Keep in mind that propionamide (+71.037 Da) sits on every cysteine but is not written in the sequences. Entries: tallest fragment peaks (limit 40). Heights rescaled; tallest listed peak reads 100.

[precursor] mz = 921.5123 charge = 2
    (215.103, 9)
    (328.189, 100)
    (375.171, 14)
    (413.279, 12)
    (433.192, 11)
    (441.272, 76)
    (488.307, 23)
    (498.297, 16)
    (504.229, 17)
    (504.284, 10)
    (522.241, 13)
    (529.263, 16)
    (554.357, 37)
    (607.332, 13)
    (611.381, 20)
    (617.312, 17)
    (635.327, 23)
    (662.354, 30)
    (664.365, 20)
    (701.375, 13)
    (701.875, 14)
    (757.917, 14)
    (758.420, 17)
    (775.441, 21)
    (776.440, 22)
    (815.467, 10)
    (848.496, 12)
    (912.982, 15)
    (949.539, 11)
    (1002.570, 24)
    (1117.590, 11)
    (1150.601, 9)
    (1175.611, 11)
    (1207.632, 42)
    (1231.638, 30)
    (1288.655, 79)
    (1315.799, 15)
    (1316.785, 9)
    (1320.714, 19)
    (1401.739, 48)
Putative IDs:
* DVLILGGGDGGILCEIVK, 0.99
Modifications: only the fixed ones | Calculated monoisotopic mass: 1840.9968 Da | Explained intensity: 63% | Backbone bonds with an ion: 10 of 17 | Neutral mass: 1841.010 Da | Order not fixed by the main ion series: D1-V2, G10-I12, E15-K18
Assignments:
    (215.103, 9) [b2]
    (328.189, 100) [b3]
    (375.171, 14) [?]
    (413.279, 12) [a4]
    (433.192, 11) [?]
    (441.272, 76) [b4]
    (488.307, 23) [y4]
    (498.297, 16) [?]
    (504.229, 17) [?]
    (504.284, 10) [?]
    (522.241, 13) [?]
    (529.263, 16) [?]
    (554.357, 37) [b5]
    (607.332, 13) [?]
    (611.381, 20) [b6]
    (617.312, 17) [?]
    (635.327, 23) [?]
    (662.354, 30) [y5]
    (664.365, 20) [?]
    (701.375, 13) [y14^2]
    (701.875, 14) [y14^2 isotope]
    (757.917, 14) [y15^2]
    (758.420, 17) [y6-NH3]
    (775.441, 21) [y6]
    (776.440, 22) [?]
    (815.467, 10) [?]
    (848.496, 12) [?]
    (912.982, 15) [?]
    (949.539, 11) [?]
    (1002.570, 24) [y9]
    (1117.590, 11) [y10]
    (1150.601, 9) [?]
    (1175.611, 11) [?]
    (1207.632, 42) [?]
    (1231.638, 30) [y12]
    (1288.655, 79) [y13]
    (1315.799, 15) [?]
    (1316.785, 9) [?]
    (1320.714, 19) [?]
    (1401.739, 48) [y14]
Another precursor seems to contribute: MAATFIGNSTAIQELFK, 2+, precursor 921.47. Ions: 375.171 -> b4 | 522.241 -> b5 | 635.327 -> b6 | 664.365 -> y5 | 949.539 -> y8 | 1207.632 -> y11 | 1320.714 -> y12

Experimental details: The sample was taken from Homo sapiens. Sample conditions: material: cerebral cortex; clinical group: chronic traumatic encephalopathy; extract: sarkosyl-insoluble fraction. Digested with trypsin. Data were collected on timsTOF Pro.